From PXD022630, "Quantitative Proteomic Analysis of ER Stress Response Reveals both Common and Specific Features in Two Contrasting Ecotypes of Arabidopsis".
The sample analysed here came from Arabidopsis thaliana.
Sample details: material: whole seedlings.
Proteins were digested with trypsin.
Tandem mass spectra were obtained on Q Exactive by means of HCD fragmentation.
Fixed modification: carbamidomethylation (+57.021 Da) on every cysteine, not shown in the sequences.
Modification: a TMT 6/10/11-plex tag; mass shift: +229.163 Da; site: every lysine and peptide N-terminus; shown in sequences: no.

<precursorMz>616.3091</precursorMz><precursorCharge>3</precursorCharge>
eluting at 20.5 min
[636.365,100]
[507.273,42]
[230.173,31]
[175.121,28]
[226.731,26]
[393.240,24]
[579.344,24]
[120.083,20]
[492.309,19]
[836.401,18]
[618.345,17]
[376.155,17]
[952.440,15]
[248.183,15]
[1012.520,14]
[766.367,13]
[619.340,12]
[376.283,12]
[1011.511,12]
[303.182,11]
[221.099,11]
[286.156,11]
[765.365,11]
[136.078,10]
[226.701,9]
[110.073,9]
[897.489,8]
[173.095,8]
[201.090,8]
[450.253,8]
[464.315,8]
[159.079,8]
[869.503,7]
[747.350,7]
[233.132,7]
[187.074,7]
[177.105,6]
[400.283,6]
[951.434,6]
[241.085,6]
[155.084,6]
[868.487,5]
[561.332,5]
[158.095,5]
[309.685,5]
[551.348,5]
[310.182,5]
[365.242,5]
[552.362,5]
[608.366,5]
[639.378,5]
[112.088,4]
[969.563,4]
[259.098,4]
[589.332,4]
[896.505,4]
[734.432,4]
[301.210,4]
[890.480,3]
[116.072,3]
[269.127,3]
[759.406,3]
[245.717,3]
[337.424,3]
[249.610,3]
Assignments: 636.365 -> b4 | 507.273 -> y4 | 230.173 -> whole tag | 175.121 -> y1 | 393.240 -> b1 | 579.344 -> b3 | 120.083 -> imm. F | 492.309 -> b2 | 836.401 -> y7 | 376.155 -> internal PYD | 1012.520 -> b7 13C | 1011.511 -> b7 | 303.182 -> y2 | 286.156 -> y2-NH3 | 765.365 -> y6 | 136.078 -> imm. Y | 173.095 -> internal AE-CO | 201.090 -> internal AE | 450.253 -> y3 | 464.315 -> a2 | 159.079 -> internal DA-CO | 747.350 -> y6-H2O | 187.074 -> internal DA | 951.434 -> y8 | 241.085 -> internal EE-H2O | 155.084 -> internal GP | 561.332 -> b3-H2O | 158.095 -> y1-NH3 | 551.348 -> a3 | 365.242 -> a1 | 608.366 -> a4 | 112.088 -> imm. R-NH3 | 259.098 -> internal EE
Best match: YVSGPYDAEEGFQR, 0.99
Modified residues: only the fixed ones
Chemical formula: C80[13C]4H120N19[15N]O27
Calculated monoisotopic mass: 1845.8736 Da
Mass error: +17.2 ppm
Matched intensity: 67%
Neutral mass: 1845.905 Da
Order not shown by the fragments: P5-Y6